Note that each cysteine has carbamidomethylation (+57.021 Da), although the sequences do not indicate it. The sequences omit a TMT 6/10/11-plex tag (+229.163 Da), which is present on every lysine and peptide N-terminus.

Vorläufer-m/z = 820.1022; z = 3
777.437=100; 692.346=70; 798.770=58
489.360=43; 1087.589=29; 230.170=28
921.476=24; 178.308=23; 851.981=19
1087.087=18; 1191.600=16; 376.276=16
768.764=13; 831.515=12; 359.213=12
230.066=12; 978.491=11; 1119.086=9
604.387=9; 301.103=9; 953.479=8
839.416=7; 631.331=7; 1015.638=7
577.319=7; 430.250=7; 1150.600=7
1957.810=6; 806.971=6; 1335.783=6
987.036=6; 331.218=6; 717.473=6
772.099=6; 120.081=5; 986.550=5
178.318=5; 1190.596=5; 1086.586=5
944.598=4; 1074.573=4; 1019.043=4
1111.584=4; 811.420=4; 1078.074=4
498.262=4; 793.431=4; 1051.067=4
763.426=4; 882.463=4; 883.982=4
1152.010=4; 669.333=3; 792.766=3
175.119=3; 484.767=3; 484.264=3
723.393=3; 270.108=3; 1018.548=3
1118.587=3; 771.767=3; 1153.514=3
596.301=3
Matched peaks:
mz,ion
376.276,y1
489.360,y2
604.387,y3
717.473,y4
831.515,y5
944.598,y6
1015.638,y7
883.982,y13++
359.213,b1
430.250,b2
577.319,b3
692.346,b4
839.416,b5
498.262,b6++
723.393,y11-H2O++
851.981,y13-CH4SO++
978.491,b6-NH3
331.218,a1
811.420,a5
798.770,prec-CH4SO+++
120.081,immonium F
230.170,intact tag
Likeliest peptide: EAFDFRPGM(ox)M(ox)AINLDLK (prob. 0.98)
Modifications: oxidation on M9 and oxidation on M10
Formula: C104[13C]8H178N24[15N]2O31S2
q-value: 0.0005
Source protein: S-adenosylmethionine synthase 3 (METK3, Q9SJL8)
Position in protein: 339-355
Species: Arabidopsis thaliana
Stretches of unproven order: P7-M10

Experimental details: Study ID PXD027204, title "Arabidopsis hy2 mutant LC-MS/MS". Taxon: Arabidopsis thaliana. Conditions of this sample: strain: Col-4; material: seedlings; genotype: wild type; medium: half-strength Murashige and Skoog, 1% sucrose, agar; fraction: 5. The proteins underwent trypsin digestion. The mass spectrometer used was Orbitrap Fusion Lumos, with HCD as the fragmentation method.